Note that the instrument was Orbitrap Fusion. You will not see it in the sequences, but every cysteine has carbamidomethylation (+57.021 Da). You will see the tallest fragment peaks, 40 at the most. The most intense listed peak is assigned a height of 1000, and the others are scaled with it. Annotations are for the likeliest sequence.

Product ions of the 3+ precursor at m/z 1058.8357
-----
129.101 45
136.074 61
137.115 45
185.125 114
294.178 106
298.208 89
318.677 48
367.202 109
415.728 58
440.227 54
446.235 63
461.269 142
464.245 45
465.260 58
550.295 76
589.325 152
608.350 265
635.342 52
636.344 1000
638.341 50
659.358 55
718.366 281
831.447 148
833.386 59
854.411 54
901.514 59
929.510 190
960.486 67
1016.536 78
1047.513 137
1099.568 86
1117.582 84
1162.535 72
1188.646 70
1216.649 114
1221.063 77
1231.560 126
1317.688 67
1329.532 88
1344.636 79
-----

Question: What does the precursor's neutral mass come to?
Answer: 3173.485 Da, found by subtracting 1.00728 from the m/z and multiplying the difference by 3.

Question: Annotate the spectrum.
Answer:
y1: 185.125
y2: 298.208
y3: 461.269
y4: 589.325
y5: 718.366
y6: 831.447
y7: 960.486
y8: 1047.513
y9: 1162.535
y10: 1329.532
b3: 440.227
b5: 636.344
b5++: 318.677
b6++: 367.202
b7++: 415.728
b8: 929.510
b8++: 465.260
b9: 1016.536
b10: 1117.582
b11: 1216.649
b12: 1317.688
b12++: 659.358
y10-H3PO4: 1231.560
y11-H3PO4: 1344.636
y22-H3PO4++: 1221.063
b10-H2O: 1099.568
b10-H2O++: 550.295
a5: 608.350
a8: 901.514
PVP internal: 294.178
Imm-Y: 136.074

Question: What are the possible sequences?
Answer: R(+10.01)ICPVPPVSTVTGDENIS(+79.97)DSEIEQYLR(+10.01)
Match confidence: 0.98

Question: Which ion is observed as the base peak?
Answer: Identity of m/z 636.344: b5 - the first 5 residues (RICPV), charge 1+.

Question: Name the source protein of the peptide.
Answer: Transcription factor IIIB 50 kDa subunit (BRF2, Q9HAW0), residues 368 to 394.